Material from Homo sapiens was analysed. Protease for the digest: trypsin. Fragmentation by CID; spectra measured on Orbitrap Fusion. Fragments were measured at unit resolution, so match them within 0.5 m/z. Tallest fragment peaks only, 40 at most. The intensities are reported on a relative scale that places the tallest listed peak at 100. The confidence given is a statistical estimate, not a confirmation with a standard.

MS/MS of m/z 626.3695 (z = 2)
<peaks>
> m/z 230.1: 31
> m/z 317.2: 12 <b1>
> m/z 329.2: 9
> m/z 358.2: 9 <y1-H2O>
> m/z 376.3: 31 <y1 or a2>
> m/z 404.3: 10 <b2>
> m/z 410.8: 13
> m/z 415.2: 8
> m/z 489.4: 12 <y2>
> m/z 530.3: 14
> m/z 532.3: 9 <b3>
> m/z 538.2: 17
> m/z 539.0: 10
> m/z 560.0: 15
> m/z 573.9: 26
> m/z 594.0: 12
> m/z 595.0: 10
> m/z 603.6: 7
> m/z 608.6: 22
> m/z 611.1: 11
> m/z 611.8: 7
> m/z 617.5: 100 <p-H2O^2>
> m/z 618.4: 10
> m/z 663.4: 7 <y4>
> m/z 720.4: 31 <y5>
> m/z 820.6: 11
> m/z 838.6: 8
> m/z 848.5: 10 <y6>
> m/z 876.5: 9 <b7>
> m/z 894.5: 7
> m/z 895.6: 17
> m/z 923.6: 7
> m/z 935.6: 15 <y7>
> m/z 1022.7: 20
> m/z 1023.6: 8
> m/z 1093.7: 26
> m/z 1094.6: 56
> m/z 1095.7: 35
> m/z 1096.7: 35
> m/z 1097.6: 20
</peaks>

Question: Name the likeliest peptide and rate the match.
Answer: (tmt)-SSQGSSLK(tmt) (99%)

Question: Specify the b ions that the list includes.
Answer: b1, b2, b3 and b7.